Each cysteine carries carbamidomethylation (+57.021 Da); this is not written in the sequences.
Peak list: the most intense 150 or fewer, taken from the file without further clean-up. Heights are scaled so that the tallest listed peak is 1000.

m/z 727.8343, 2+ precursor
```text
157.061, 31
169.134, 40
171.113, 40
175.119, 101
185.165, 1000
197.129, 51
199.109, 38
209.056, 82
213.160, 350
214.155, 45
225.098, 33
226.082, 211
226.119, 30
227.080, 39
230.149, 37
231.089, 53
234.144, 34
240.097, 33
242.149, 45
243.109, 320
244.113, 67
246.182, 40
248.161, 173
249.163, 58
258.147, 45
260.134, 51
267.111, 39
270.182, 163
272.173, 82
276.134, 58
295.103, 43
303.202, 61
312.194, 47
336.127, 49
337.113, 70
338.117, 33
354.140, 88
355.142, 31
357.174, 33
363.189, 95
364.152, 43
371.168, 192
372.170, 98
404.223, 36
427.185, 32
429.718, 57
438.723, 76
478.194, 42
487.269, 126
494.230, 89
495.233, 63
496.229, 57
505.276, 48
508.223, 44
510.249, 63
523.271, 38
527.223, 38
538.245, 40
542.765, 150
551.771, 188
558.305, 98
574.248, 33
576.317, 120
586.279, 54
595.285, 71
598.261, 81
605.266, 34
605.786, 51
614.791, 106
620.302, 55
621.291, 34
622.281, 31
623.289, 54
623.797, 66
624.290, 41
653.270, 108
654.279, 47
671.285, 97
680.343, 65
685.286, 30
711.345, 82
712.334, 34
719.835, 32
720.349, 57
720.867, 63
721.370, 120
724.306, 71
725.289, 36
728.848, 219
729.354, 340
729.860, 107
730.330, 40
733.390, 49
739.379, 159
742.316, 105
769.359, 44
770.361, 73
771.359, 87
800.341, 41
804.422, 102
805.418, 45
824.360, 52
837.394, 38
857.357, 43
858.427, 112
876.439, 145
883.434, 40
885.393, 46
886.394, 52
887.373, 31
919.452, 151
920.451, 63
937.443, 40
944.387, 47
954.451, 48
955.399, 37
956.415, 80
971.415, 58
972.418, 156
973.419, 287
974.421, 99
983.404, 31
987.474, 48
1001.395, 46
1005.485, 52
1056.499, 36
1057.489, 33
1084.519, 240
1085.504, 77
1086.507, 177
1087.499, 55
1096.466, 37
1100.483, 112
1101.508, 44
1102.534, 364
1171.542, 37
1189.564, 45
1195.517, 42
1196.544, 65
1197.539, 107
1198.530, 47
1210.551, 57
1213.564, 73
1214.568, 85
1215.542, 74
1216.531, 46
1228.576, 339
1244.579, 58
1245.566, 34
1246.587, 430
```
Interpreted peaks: b2-H2O (225.098), b2-NH3 (226.082), y2-H2O (230.149), b2 (243.109), b2 isotope (244.113), y2 (248.161), y2 isotope (249.163), b3-NH3 (354.140), b3-NH3 isotope (355.142), y3 (363.189), b3 (371.168), b3 isotope (372.170), y4 (494.230), y5-NH3 (605.266), y5 (622.281), y6 (769.359), y8 (971.415)
Peptide: NQQISDFQMDTK (99%)
Elemental formula: C60H95N17O23S
Error: +2.3 ppm
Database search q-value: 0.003
Observed mass: 1453.654 Da
Stretches of unproven order: N1-Q2, S5-D6, T11-K12

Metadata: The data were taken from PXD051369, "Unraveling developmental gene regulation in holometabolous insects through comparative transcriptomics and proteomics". The sample analysed here came from Bombyx mori. Sample conditions: material: whole animal; time: egg, freshly laid (white); stage: egg. Enzyme: trypsin. Instrument and fragmentation method: Orbitrap Exploris 480, HCD.